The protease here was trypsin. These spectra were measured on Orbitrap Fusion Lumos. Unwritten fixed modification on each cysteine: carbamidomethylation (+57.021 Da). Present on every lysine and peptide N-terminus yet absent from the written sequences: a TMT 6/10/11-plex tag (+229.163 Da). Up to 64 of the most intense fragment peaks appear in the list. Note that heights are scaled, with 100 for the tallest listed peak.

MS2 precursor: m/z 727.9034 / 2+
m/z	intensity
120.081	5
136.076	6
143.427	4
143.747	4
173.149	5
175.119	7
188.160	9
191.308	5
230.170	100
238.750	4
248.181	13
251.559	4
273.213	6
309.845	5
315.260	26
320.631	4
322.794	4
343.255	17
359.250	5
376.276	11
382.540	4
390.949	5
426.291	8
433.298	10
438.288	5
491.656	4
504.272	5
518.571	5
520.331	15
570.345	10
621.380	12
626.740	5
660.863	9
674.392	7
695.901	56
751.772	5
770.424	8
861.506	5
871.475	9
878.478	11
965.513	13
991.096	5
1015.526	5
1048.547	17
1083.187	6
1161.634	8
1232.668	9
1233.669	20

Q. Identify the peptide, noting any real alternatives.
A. LM(ox)SGAETSGK
Reliability: 99%

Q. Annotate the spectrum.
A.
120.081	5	unknown
136.076	6	unknown
143.427	4	unknown
143.747	4	unknown
173.149	5	unknown
175.119	7	unknown
188.160	9	unknown
191.308	5	unknown
230.170	100	whole tag
238.750	4	unknown
248.181	13	unknown
251.559	4	unknown
273.213	6	unknown
309.845	5	unknown
315.260	26	a1
320.631	4	unknown
322.794	4	unknown
343.255	17	b1
359.250	5	y1-NH3
376.276	11	y1
382.540	4	unknown
390.949	5	unknown
426.291	8	b2-CH4SO
433.298	10	y2
438.288	5	unknown
491.656	4	unknown
504.272	5	unknown
518.571	5	unknown
520.331	15	y3
570.345	10	b4-CH4SO
621.380	12	y4
626.740	5	unknown
660.863	9	unknown
674.392	7	unknown
695.901	56	parent-CH4SO 2+
751.772	5	unknown
770.424	8	b6-CH4SO
861.506	5	unknown
871.475	9	b7-CH4SO
878.478	11	y7
965.513	13	y8
991.096	5	unknown
1015.526	5	b9-CH4SO
1048.547	17	y9-CH4SO
1083.187	6	unknown
1161.634	8	unknown
1232.668	9	unknown
1233.669	20	unknown

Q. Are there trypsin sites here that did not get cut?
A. Missed cleavages: none.

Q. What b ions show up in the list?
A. b1.